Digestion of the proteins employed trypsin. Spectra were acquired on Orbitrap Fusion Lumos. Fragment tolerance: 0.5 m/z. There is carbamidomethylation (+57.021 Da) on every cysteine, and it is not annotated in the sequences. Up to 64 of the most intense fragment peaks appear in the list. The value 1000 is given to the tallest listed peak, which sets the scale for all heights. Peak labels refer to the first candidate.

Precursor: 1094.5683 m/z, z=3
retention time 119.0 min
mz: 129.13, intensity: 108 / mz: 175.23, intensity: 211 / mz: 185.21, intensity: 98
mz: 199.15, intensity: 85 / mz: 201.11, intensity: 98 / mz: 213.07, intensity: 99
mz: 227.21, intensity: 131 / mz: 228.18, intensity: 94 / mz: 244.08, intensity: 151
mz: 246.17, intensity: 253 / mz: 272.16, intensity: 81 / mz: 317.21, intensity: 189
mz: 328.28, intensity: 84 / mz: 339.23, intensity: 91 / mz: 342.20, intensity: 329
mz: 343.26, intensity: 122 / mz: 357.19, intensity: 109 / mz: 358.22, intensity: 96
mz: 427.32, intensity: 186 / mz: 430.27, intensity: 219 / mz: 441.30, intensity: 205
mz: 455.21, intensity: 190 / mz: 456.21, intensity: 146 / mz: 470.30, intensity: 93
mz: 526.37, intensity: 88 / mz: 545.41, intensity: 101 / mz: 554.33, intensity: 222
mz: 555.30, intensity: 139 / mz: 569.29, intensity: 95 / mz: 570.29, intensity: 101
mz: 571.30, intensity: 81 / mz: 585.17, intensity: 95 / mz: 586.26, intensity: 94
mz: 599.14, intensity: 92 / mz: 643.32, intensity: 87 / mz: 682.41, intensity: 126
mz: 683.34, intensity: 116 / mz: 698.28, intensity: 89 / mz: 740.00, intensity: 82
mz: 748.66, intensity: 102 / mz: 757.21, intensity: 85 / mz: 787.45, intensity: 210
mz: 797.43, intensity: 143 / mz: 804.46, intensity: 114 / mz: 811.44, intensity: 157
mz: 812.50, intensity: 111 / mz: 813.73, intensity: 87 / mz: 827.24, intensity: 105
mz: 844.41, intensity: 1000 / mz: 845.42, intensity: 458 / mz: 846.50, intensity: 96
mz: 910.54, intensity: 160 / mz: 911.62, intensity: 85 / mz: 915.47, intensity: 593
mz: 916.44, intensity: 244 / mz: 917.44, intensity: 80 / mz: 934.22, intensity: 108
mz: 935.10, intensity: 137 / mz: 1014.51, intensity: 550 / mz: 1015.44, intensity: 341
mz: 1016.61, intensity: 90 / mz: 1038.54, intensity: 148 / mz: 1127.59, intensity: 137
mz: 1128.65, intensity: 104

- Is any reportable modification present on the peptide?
  None to report.

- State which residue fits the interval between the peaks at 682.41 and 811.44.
  The residue matching the gap of 129.03 is glutamate (E), residue mass 129.04.

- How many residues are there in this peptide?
  It contains 32 residues.

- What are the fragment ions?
  y1 = 175.23, y2 = 246.17, y3 = 317.21, y4 = 430.27, y5 = 545.41, y7 = 787.45, y8 = 844.41, y9 = 915.47, y10 = 1014.51, y11 = 1127.59, b2 = 227.21, b3 = 342.20, b4 = 455.21, b5 = 554.33, b6 = 682.41, b7 = 811.44, b8 = 910.54, b9 = 1038.54, a2 = 199.15, a4 = 427.32, a5 = 526.37, y8 M+1 = 845.42, b8 M+1 = 911.62, y9 M+1 = 916.44, y10 M+1 = 1015.44, y11 M+1 = 1128.65

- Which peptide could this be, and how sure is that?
  LLDIVQEVQNGSESISTAAAQIVAGNQDLAAR, firm

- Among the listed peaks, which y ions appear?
  y1, y2, y3, y4, y5, y7, y8, y9, y10 and y11.